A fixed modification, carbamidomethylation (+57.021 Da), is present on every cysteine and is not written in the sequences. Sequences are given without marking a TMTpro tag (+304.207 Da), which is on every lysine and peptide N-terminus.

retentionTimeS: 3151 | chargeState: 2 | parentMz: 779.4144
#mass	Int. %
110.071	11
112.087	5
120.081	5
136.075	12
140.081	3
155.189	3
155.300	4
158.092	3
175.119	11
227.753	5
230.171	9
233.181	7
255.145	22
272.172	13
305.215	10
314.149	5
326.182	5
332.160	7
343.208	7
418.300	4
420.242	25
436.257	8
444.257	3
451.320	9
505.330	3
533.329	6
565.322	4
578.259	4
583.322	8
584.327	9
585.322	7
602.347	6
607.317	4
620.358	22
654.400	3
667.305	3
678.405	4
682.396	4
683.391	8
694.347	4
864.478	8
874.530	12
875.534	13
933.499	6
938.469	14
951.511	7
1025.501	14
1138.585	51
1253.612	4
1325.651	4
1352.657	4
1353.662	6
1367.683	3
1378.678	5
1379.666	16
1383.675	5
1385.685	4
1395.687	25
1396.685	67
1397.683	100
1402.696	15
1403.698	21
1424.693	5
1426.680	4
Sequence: DISPFSYTAPR [0.99]
Formula: C65[13C]7H109N15[15N]2O21
Calculated mass: 1556.8159 Da
Share of listed intensity explained: 40%
Cleavages seen: 9 of 10
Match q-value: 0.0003
Species: Homo sapiens
Measured neutral mass: 1556.814 Da
Peak labels:
m/z 175.119: y_1 +R
m/z 272.172: y_2 +P
m/z 343.208: y_3 +A
m/z 444.257: y_4 +T
m/z 607.317: y_5 +Y
m/z 694.347: y_6 +S
m/z 938.469: y_8 +PF
m/z 1025.501: y_9 +S
m/z 1138.585: y_10 +I
m/z 420.242: b_1 +D
m/z 533.329: b_2 +I
m/z 620.358: b_3 +S
m/z 864.478: b_5 +PF
m/z 951.511: b_6 +S
m/z 158.092: y_1-NH3
m/z 255.145: y_2-NH3
m/z 326.182: y_3-NH3
m/z 602.347: b_3-H2O
m/z 933.499: b_6-H2O
m/z 505.330: a_2
m/z 314.149: int(SPF-H2O)
m/z 332.160: int(SPF)
m/z 667.305: int(PFSYTA)
m/z 112.087: Imm-R-NH3
m/z 120.081: Imm-F
m/z 136.075: Imm-Y
m/z 305.215: whole tag

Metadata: The sample was sourced from Homo sapiens. Sample conditions: material: cells. For digestion, trypsin was used. Frag. method: HCD.